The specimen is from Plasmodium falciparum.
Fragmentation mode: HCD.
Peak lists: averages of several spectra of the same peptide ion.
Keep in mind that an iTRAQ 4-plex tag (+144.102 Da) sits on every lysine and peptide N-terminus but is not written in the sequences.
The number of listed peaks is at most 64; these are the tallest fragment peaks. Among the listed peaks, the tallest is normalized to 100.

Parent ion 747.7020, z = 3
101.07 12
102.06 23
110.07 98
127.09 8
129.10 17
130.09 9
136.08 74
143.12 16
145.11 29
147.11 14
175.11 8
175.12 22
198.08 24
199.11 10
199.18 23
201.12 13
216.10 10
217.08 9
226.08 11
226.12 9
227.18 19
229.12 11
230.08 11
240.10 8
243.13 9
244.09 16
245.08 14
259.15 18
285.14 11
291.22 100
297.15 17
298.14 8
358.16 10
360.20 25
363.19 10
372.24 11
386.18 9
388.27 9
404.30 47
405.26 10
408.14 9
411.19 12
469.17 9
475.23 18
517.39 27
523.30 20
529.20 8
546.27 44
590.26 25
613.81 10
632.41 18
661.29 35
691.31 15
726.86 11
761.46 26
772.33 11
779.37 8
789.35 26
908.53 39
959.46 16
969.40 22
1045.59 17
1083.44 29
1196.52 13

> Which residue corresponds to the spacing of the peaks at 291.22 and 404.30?
Spacing 113.08 -> leucine or isoleucine (L/I), residue mass 113.08.

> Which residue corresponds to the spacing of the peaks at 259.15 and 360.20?
Measured gap 101.05 versus residue mass 101.05: a match to threonine (T).

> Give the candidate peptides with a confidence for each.
NTDDTYDNIHFEDILK (secure, 99%)

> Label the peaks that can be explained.
y1 291.22, y2 404.30, y3 517.39, y4 632.41, y5 761.46, y6 908.53, y7 1045.59, y7++ 523.30, b1 259.15, b2 360.20, b3 475.23, b4 590.26, b5 691.31, b7 969.40, b8 1083.44, b9 1196.52, internal IL-CO 199.18, internal DI-CO 201.12, internal TD 217.08, internal IL 227.18, internal DI 229.12, internal DN 230.08, internal ED 245.08, internal HF 285.14, internal EDI 358.16, internal HFED 529.20, imm E 102.06, imm H 110.07, imm Y 136.08, tag ion 145.11

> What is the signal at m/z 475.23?
m/z 475.23 corresponds to b3, i.e. the first 3 residues (NTD), charge 1+.